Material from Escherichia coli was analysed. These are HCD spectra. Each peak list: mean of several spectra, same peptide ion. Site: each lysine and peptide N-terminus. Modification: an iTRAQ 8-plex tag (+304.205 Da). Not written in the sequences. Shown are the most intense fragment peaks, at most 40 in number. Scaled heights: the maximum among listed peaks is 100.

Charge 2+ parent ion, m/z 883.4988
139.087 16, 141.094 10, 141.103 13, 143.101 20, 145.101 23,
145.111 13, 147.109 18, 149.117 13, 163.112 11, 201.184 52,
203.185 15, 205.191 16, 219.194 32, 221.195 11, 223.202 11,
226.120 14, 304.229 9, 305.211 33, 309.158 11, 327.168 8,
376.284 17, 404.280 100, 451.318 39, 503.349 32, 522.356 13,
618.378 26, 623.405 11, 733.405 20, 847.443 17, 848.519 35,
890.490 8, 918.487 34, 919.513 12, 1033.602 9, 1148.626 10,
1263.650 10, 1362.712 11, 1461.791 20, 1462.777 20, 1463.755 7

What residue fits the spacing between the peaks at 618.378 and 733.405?
Here the gap is 115.027, a match for aspartate (D) with its residue mass of 115.027.

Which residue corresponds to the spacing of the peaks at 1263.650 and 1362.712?
Gap: 99.062 | Match: valine (V) | Residue mass: 99.068

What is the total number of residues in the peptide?
Number of residues: 11.

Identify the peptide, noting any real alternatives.
VVN(+0.98)DNAPQTAK
Estimated confidence: 0.99

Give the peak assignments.
451.32: y1
522.36: y2
623.41: y3
848.52: y5
1033.60: y7
1148.63: y8
1263.65: y9
1362.71: y10
404.28: b1
503.35: b2
618.38: b3
733.41: b4
847.44: b5
918.49: b6
376.28: a1
890.49: a6
226.12: internal PQ
309.16: internal PQT-H2O
327.17: internal PQT
305.21: intact tag

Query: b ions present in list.
b1, b2, b3, b4, b5 and b6.

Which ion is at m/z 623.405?
The ion y3 gives the peak at m/z 623.405; it corresponds to the last 3 residues (TAK), charge 1+.

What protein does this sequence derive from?
Cell division protein FtsZ (ftsZ, P0A9A6), residues 357 to 367.